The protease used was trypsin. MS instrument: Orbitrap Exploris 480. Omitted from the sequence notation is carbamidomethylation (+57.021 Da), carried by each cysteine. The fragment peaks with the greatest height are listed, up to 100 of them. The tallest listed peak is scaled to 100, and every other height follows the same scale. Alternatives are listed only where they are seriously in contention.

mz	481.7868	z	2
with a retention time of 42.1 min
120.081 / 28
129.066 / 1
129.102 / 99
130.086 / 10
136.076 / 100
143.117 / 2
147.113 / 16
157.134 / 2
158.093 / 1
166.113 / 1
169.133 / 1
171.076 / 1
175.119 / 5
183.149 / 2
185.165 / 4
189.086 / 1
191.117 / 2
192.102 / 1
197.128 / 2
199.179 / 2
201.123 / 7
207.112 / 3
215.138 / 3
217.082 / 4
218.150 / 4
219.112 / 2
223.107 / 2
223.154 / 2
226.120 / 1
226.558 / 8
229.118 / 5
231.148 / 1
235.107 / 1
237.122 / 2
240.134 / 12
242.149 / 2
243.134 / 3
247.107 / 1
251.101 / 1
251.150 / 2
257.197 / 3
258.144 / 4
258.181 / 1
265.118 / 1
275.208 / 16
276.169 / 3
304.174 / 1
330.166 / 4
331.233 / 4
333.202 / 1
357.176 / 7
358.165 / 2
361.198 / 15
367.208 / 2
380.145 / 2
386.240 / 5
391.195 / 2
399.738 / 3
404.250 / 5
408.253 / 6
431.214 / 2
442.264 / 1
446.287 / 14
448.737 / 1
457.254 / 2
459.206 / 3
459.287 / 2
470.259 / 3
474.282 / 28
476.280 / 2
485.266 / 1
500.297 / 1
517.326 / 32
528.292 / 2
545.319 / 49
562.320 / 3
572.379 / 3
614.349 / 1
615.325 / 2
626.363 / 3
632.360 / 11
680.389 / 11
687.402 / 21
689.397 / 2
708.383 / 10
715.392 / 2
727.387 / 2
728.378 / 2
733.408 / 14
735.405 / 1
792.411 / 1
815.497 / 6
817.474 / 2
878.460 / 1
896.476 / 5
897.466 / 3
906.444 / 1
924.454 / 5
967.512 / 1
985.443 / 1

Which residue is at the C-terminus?
The residue is lysine (K).

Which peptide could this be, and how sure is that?
FKDLQLAK
Est. probability: 99%
Next best: none

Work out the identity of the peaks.
120.081 [immonium F] | 129.102 [y(1)-H2O] | 130.086 [y(1)-NH3] | 147.113 [y(1)] | 201.123 [y(2)-NH3] | 218.150 [y(2)] | 276.169 [b(2)] | 331.233 [y(3)] | 391.195 [b(3)] | 399.738 [y(7)-NH3++] | 408.253 [y(7)++] | 442.264 [y(4)-NH3] | 459.287 [y(4)] | 572.379 [y(5)] | 687.402 [y(6)] | 815.497 [y(7)]

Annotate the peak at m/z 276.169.
m/z 276.169 represents b(2), namely the first 2 residues (FK), charge 1+.

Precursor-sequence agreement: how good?
Theoretical m/z = 481.7871, thus error = -0.6 ppm.

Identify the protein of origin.
ABC-type dipeptide transport system, periplasmic component (Ferpe_0409, H9UAK6), residues 596 to 603.